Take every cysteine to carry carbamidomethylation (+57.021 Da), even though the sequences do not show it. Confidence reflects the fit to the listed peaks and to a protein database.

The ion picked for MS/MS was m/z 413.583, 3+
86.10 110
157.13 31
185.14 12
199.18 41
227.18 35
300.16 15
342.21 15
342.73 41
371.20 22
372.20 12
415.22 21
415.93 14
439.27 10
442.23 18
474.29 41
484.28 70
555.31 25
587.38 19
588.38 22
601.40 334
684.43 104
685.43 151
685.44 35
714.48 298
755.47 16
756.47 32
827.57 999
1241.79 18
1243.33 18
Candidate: ALDAIAPLVEVK
ID confidence: almost certain, 99%
Alternatives: none close
Formula: C57H99N13O17
Calculated monoisotopic mass: 1237.7282 Da
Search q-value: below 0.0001
From protein: Small ribosomal subunit protein uS7 (rpsG, Q3K5Y4)
Residues: 66-77
Taxon: Pseudomonas fluorescens
Precursor neutral mass: 1237.727 Da
Order not shown by the fragments: A1-D3, V9-K12
Peak identities: 86.10 L/I immonium | 684.43 y_6+ | 484.28 b_5+ | 474.29 y_4+ | 157.13 a_2+ | 555.31 b_6+ | 371.20 b_4+ | 587.38 y_5+ | 755.47 y_7+ | 300.16 b_3+

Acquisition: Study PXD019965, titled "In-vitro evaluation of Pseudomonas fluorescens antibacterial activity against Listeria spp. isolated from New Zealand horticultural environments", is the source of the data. The sample is from Pseudomonas fluorescens. Conditions of this sample: material: cells; medium: BHI broth; time: 24 h growth; extract: whole-cell lysate, tryptic digest. Digestion: trypsin. Tandem mass spectra were obtained on TripleTOF 6600.